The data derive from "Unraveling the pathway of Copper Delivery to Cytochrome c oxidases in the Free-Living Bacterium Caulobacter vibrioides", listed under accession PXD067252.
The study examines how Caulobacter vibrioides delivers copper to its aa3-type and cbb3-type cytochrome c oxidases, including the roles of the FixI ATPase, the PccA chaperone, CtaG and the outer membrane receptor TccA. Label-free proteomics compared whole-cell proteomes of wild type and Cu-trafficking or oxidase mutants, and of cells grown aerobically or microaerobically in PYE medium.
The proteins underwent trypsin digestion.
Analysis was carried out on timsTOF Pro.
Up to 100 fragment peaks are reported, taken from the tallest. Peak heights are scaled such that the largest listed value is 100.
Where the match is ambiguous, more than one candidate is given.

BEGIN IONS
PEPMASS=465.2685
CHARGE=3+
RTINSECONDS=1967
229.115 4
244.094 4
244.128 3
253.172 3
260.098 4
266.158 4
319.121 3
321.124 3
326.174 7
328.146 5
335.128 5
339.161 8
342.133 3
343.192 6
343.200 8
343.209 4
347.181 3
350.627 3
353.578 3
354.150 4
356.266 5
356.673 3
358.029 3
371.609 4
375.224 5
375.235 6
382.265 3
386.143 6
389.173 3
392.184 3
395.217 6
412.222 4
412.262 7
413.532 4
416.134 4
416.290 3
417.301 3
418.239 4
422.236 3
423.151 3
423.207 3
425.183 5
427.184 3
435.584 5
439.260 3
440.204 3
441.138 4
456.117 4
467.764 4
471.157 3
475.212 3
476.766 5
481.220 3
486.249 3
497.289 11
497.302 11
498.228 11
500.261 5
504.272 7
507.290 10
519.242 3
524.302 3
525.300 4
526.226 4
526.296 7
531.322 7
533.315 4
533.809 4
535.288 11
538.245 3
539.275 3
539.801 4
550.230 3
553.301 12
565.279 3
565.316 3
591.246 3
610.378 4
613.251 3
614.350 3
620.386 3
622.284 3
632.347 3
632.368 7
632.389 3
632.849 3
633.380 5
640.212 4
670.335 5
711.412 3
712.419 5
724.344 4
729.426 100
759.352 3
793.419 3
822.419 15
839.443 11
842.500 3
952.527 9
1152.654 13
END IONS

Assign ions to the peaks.
mz,ion
497.289,y4+
610.378,y5+
839.443,y7+
952.527,y8+
476.766,y8++
533.315,y9++
1152.654,y10+
633.380,y11++
343.209,y3-NH3+
822.419,y7-NH3+
467.764,y8-H2O++
524.302,y9-H2O++

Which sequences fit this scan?
GAISLLNDLHKGR (confidence 99%)